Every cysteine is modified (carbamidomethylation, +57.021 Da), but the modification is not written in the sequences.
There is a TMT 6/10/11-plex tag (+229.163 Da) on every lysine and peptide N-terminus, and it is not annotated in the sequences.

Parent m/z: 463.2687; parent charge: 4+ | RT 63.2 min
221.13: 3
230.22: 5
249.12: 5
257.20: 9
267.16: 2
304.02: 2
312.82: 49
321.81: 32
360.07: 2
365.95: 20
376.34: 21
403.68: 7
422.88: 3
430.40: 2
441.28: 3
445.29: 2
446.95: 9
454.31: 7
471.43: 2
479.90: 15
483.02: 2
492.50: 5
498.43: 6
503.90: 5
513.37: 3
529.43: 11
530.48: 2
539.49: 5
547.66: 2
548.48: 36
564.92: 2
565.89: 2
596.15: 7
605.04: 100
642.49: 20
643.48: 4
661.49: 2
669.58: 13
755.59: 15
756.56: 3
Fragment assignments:
376.34 → y1+ +K
513.37 → y2+ +H
257.20 → y2++
422.88 → y5++ +SDE
479.90 → y6++ +N
548.48 → y7++ +H
365.95 → y7+++
529.43 → b3+ +LSV
755.59 → b5+ +LI
446.95 → b6++ +H
503.90 → b7++ +N
669.58 → b10++ +SDE
321.81 → y3++ or b4++
605.04 → y8++ or b9++
642.49 → b4+ or y3+
530.48 → b3+ isotope
756.56 → b5+ isotope
Call: LSVLIHNSDEHK
Estimated confidence: 99%
Formula: C76[13C]8H138N20[15N]2O24; Monoisotopic mass: 1849.0463 Da; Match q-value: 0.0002; From protein: Structural maintenance of chromosomes protein 4 (SMC4, Q9NTJ3); Observed mass: 1849.046 Da; Order not shown by the fragments: L1-V3, S8-E10

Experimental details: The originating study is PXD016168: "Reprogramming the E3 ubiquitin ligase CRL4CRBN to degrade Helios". The sample analysed here came from Homo sapiens. Sample conditions: run type: fraction series; strain: Jurkat; material: cells; health: T-cell acute lymphoblastic leukemia cell line; time: 4 hours; tmt channels: vehicle (DMSO) x3, ALV1 1 µM, ALV2 1 µM; fraction: 16. Enzyme: trypsin. Instrument: Orbitrap Fusion Lumos, CID. The fragment scans are low resolution (about ±0.5 m/z).